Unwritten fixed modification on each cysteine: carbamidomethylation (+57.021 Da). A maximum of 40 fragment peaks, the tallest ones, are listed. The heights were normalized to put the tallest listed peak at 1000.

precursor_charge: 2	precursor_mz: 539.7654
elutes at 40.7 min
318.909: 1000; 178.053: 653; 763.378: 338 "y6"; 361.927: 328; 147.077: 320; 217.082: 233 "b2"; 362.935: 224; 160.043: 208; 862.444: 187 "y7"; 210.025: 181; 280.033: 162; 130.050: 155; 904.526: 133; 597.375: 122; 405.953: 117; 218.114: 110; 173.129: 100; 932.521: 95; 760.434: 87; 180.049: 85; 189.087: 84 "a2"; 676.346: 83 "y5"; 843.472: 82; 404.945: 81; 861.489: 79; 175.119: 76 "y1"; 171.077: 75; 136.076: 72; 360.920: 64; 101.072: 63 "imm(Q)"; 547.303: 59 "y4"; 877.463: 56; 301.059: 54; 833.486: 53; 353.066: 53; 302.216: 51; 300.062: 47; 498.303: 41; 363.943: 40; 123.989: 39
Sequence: TDVSEQLMR
Est. probability: 0.99
Modifications: none
Formula: C43H75N13O17S
Calculated monoisotopic mass: 1077.5125 Da
Cleavages seen: 5 of 8
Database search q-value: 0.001
Source protein: Zinc finger protein 148 (ZNF148, Q9UQR1)
Measured neutral mass: 1077.516 Da
Order taken from the database: T1-D2, Q6-M8

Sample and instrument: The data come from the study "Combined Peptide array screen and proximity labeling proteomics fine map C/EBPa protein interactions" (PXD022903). The sample was prepared from Homo sapiens. Sample details: strain: NB4; material: cells; extract: neutravidin pulldown of biotinylated proteins; method: BioID, label-free DDA, Q Exactive HF-X. enzyme=trypsin. Method used for fragmentation: HCD.